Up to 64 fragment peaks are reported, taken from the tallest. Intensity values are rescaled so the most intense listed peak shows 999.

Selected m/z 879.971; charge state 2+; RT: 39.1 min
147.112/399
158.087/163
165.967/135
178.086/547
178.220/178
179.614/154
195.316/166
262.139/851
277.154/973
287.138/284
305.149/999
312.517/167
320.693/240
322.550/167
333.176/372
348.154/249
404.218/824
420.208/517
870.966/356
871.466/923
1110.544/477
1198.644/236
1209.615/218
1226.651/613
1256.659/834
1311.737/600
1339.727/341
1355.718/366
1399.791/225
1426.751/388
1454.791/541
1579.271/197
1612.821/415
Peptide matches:
- (+42.01)-YVVVPRPNSATISADK (leaning)
Ion assignments:
147.112 → y1
178.086 → a1
262.139 → y2
277.154 → a2
287.138 → b2-H2O
305.149 → b2
333.176 → y3
404.218 → b3
420.208 → y4
870.966 → prec-H2O++
871.466 → prec-NH3++
1209.615 → b11-NH3
1226.651 → b11
1256.659 → y12
1311.737 → a12
1339.727 → b12
1355.718 → y13
1426.751 → b13
1454.791 → y14
1612.821 → b15

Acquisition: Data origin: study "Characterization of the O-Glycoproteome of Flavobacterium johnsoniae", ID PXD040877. The analysed material came from Flavobacterium johnsoniae UW101. Sample details: strain: UW101; extract: SDS-PAGE gel bands, trypsin digest. The digest was prepared with trypsin. Instrument: Orbitrap Fusion Lumos.